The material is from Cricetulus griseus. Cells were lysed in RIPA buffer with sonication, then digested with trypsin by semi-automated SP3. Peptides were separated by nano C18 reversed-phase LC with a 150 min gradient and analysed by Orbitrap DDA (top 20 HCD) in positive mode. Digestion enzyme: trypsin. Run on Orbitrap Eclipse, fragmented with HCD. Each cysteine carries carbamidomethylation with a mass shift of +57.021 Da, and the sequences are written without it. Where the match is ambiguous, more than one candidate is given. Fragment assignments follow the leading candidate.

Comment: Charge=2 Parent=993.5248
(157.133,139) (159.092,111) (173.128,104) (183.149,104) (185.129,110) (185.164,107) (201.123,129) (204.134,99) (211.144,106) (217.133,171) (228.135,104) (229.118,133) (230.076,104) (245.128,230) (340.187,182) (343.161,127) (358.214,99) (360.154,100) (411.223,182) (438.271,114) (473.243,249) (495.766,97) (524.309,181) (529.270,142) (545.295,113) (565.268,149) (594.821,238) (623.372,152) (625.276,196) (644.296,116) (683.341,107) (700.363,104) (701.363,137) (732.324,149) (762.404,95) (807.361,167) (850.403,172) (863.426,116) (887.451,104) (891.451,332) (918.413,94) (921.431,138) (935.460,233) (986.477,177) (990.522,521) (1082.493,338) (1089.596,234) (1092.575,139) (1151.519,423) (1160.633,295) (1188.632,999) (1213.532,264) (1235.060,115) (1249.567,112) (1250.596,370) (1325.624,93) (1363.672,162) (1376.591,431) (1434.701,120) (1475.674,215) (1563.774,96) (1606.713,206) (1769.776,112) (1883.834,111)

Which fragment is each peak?
204.13 → y2 +GK
565.27 → y5 +TEM
850.40 → y8 +GEV
921.43 → y9 +A
1151.52 → y11 +TE
1250.60 → y12 +V
1363.67 → y13 +L
1434.70 → y14 +A
1563.77 → y15 +E
887.45 → y17++ +PL
623.37 → b6
185.16 → a2

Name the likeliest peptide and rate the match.
VLPLEALVTEAGEVTEMGK
Confidence in the match: secure